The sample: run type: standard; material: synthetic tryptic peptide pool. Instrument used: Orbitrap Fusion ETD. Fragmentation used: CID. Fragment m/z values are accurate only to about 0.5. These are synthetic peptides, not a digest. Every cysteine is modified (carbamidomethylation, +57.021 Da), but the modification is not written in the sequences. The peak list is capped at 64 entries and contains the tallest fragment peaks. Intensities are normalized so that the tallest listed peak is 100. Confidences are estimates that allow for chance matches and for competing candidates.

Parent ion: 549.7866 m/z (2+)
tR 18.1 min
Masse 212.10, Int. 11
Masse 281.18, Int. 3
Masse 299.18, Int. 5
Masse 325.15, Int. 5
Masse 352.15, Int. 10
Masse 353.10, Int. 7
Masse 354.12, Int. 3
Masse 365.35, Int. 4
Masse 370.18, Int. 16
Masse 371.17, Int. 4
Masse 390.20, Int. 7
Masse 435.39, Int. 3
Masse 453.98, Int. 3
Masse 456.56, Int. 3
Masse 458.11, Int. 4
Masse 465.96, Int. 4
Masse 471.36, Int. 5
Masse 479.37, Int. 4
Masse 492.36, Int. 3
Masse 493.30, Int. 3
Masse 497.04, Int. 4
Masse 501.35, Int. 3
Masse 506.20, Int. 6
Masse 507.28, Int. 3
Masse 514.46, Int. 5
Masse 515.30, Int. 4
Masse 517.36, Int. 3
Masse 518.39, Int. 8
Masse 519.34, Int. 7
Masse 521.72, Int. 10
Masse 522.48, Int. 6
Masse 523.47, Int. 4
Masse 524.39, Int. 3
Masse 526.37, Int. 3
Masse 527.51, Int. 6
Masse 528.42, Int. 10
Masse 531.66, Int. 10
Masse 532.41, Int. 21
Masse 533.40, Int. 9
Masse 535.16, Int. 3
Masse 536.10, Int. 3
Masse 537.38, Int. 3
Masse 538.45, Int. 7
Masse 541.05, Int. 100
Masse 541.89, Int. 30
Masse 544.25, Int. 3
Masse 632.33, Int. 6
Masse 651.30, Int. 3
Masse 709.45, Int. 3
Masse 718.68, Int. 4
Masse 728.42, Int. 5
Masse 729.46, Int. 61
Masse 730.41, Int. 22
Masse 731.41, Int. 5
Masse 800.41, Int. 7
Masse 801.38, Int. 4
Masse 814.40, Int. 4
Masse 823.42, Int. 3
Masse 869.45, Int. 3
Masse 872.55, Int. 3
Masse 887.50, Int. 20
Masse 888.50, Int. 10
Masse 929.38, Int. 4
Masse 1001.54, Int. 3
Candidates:
1) PNSAPLEGGTR (99%)
PTMs: none
Chemical formula: C45H75N15O17
Mass error: +11.0 ppm
Cleavages seen: 7 of 10
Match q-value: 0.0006
Peptide ends: one end was not made by the enzyme
Stretches of unproven order: L6-E7, T10-R11
Peaks accounted for: 212.10 b2+ | 281.18 b3-H2O+ | 299.18 b3+ | 352.15 b4-H2O+ | 370.18 b4+ | 371.17 b4+ isotope | 390.20 y4+ | 541.05 p-H2O++ | 632.33 y6+ | 709.45 b7+ | 729.46 y7+ | 730.41 y7+ isotope | 800.41 y8+ | 801.38 y8+ isotope | 823.42 b9+ | 869.45 y9-H2O+ | 887.50 y9+ | 888.50 y9+ isotope | 1001.54 y10+